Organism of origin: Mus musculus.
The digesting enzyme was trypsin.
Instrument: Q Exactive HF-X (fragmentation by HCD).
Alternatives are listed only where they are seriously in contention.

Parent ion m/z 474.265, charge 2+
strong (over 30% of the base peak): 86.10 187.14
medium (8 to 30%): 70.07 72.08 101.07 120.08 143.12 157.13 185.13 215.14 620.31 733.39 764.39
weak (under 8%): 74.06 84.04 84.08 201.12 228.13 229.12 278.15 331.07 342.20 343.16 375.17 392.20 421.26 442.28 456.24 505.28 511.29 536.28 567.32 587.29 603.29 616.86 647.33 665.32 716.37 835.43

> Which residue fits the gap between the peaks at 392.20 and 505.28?
A residue mass of 113.08, that of leucine or isoleucine (L/I), matches the observed gap of 113.08.

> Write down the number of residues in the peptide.
The peptide is 8 residues long.

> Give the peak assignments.
74.06	a1
84.08	imm. K-NH3
86.10	imm. L/I
187.14	a2
201.12	internal LD-CO
215.14	b2
228.13	internal LN
229.12	internal LD
278.15	y2
342.20	internal LLD
343.16	internal DLN
375.17	y3-NH3
392.20	y3
456.24	internal LDLN
505.28	y4
603.29	y5-NH3
620.31	y5
716.37	y6-NH3
733.39	y6

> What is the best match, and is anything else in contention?
1) TLLDLNMK	confident

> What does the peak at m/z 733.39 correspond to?
The signal at m/z 733.39 is annotated y6: the last 6 residues (LDLNMK), charge 1+.

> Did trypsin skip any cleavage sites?
Missed sites: 0.

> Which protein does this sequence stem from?
Alanine- and arginine-rich domain-containing protein (Aard, Q811W1), residues 129 to 136.